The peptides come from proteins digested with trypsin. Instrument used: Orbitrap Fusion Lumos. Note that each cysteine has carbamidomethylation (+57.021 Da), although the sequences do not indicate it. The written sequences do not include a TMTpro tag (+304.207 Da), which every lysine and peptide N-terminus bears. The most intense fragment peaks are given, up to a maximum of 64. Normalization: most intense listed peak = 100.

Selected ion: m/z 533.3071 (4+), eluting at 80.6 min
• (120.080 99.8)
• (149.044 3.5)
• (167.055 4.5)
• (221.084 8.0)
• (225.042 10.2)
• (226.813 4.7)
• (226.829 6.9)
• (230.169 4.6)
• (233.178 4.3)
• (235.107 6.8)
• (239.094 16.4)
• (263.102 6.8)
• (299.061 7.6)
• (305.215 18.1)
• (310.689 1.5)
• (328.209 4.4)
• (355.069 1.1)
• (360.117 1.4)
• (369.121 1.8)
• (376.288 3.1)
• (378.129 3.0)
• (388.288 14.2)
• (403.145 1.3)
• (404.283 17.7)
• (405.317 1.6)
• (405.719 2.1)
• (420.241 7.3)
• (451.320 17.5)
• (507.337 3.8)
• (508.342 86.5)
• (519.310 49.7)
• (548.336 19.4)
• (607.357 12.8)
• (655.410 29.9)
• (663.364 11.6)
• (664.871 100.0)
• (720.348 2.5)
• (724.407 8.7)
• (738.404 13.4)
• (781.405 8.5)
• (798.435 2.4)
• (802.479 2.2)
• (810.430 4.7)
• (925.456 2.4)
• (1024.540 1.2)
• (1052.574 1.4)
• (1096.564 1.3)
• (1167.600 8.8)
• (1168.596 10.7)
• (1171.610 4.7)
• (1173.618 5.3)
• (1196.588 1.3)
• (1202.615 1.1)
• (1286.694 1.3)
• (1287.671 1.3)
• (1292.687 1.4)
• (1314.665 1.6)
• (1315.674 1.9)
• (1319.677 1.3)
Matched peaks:
immonium F	120.080
int DF-CO	235.107
int DF	263.102
cleaved tag	305.215
y3++	328.209
a1	376.288
int DFD	378.129
b1	404.283
y1	451.320
y2	508.342
b2	519.310
int DK	548.336
b5++	607.357
y3	655.410
int DKD	663.364
b6++	664.871
y7-NH3++	724.407
b7++	738.404
b4	781.405
y4	802.479
int DFDK	810.430
Leading candidate: VDFDKDFFGK
Confidence in the match: almost certain
PTMs: only the fixed ones; Chemical formula: C82[13C]21H155N15[15N]6O26; Precursor error: +0.7 ppm; Share of listed intensity explained: 77%; Bonds covered: 8 of 9; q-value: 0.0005; Residues whose order the peaks leave open: F3-D4